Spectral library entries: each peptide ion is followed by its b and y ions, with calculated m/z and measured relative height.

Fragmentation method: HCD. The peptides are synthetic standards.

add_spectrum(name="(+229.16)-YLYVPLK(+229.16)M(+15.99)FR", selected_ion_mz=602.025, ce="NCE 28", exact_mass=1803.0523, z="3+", mz_values=[669.381, 768.449, 506.318, 175.119, 393.234, 668.426, 706.420, 815.478, 518.812, 826.481, 741.943, 649.878, 1036.617, 322.187, 978.586], intensity_values=[100, 76, 54, 44, 38, 38, 32, 29, 23, 20, 17, 16, 14, 9, 5], annotation=["b3", "b4", "b2", "y1", "b1", "b7^2+", "y9^2+", "b9^2+", "y6^2+", "y4", "b8^2+", "y8^2+", "y6", "y2", "b6"])

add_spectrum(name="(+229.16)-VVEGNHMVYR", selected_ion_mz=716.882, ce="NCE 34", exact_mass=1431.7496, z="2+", mz_values=[433.240, 1104.526, 329.239, 175.119, 498.760, 548.295, 876.414, 728.414, 428.307, 557.350, 1005.457, 865.473, 996.513, 338.182, 705.350, 1095.582, 568.291, 629.826, 437.251, 614.371, 552.766, 819.393], intensity_values=[100, 69, 68, 55, 52, 42, 42, 38, 26, 26, 26, 21, 14, 12, 12, 12, 9, 9, 7, 6, 5, 4], annotation=["b6^2+", "y9", "b1", "y1", "b7^2+", "b8^2+", "y7", "b5", "b2", "b3", "y8", "b6", "b7", "y2", "y5", "b8", "y4", "b9^2+", "y3", "b4", "y9^2+", "y6"])

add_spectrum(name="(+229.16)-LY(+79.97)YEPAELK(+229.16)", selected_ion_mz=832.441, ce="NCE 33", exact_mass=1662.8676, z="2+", mz_values=[786.492, 878.390, 376.276, 343.254, 489.360, 586.284, 1175.522, 749.347, 915.535, 1078.598, 618.402, 1321.628, 1288.606, 1046.480, 689.440, 975.443, 393.750, 458.271], intensity_values=[100, 75, 62, 45, 45, 25, 23, 19, 18, 16, 14, 14, 12, 10, 4, 3, 2, 2], annotation=["y5", "b4", "y1", "b1", "y2", "b2", "b7", "b3", "y6", "y7", "y3", "y8", "b8", "b6", "y4", "b5", "y5^2+", "y6^2+"])

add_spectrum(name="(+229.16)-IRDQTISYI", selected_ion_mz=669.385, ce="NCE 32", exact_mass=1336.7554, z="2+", mz_values=[522.306, 603.838, 478.790, 295.165, 614.382, 1043.605, 422.248, 956.573, 132.102, 843.489, 371.724, 382.197, 1206.668, 343.254, 724.388, 495.281, 499.355, 742.441, 995.516], intensity_values=[100, 86, 43, 40, 24, 24, 23, 18, 9, 8, 7, 6, 6, 3, 3, 2, 2, 2, 2], annotation=["b7^2+", "b8^2+", "b6^2+", "y2", "b3", "b7", "b5^2+", "b6", "y1", "b5", "b4^2+", "y3", "b8", "b1", "y6", "y4", "b2", "b4", "y8"])

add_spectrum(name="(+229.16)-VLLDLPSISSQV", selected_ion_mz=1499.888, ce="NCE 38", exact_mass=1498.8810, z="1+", mz_values=[670.434, 329.239, 442.323, 783.518, 555.407, 967.603, 880.570, 717.378], intensity_values=[100, 29, 27, 15, 13, 4, 2, 1], annotation=["b4", "b1", "b2", "b5", "b3", "b7", "b6", "y7"])

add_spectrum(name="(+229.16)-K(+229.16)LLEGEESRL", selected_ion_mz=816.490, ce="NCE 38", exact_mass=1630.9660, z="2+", mz_values=[375.235, 690.342, 587.428, 750.943, 942.639, 629.376, 504.278, 1257.745, 564.855, 1128.703, 1045.552, 700.512, 813.596, 819.384, 932.468, 672.892, 1344.777, 288.203, 999.660, 500.334], intensity_values=[100, 70, 53, 52, 38, 34, 31, 28, 26, 25, 24, 23, 21, 19, 19, 17, 11, 8, 6, 4], annotation=["y3", "y6", "b1", "b9^2+", "b4", "b7^2+", "y4", "b7", "b6^2+", "b6", "y9", "b2", "b3", "y7", "y8", "b8^2+", "b8", "y2", "b5", "b5^2+"])

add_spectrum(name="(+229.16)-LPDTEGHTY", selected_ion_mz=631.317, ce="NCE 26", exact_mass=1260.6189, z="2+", mz_values=[540.780, 842.446, 490.256, 785.424, 555.334, 343.254, 979.505, 919.379, 283.129, 707.299, 477.209, 420.188, 656.382, 182.081, 606.252], intensity_values=[100, 83, 76, 28, 22, 21, 16, 15, 13, 8, 7, 6, 6, 2, 1], annotation=["b8^2+", "b6", "b7^2+", "b5", "b3", "b1", "b7", "y8", "y2", "y6", "y4", "y3", "b4", "y1", "y5"])

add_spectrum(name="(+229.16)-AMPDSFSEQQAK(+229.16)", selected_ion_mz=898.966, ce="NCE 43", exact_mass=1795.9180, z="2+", mz_values=[301.207, 432.248, 376.276, 644.328, 447.313, 575.371, 703.430, 731.360, 919.505, 832.473, 878.428, 529.301, 965.460, 1094.503, 1153.605, 1365.685], intensity_values=[100, 40, 24, 23, 19, 11, 7, 7, 4, 3, 3, 2, 2, 2, 2, 2], annotation=["b1", "b2", "y1", "b4", "y2", "y3", "y4", "b5", "y6", "y5", "b6", "b3", "b7", "b8", "y8", "y10"])

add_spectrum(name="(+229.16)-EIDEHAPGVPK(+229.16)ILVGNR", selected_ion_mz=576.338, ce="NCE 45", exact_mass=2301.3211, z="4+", mz_values=[587.324, 716.366, 563.369, 359.213, 689.940, 427.216, 175.119, 1125.731, 472.297, 445.252, 346.183, 558.336, 641.414, 671.420, 853.425, 612.903, 514.843, 725.459, 1028.678, 289.162, 462.735, 1281.820], intensity_values=[100, 86, 36, 23, 19, 15, 14, 12, 11, 7, 6, 6, 5, 5, 5, 3, 2, 2, 2, 1, 1, 1], annotation=["b3", "b4", "y8^2+", "b1", "y11^2+", "b5^2+", "y1", "y8", "b2", "y4", "y3", "y5", "y10^2+", "y6", "b5", "y9^2+", "y7^2+", "y12^2+", "y7", "y2", "b6^2+", "y10"])

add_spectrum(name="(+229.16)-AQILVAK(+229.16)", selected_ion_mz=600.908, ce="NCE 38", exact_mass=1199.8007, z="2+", mz_values=[429.266, 301.207, 655.434, 447.313, 376.276, 542.350, 659.465, 546.381, 754.502, 772.549, 825.540, 900.608], intensity_values=[100, 83, 80, 78, 75, 65, 63, 58, 48, 24, 19, 17], annotation=["b2", "b1", "b4", "y2", "y1", "b3", "y4", "y3", "b5", "y5", "b6", "y6"])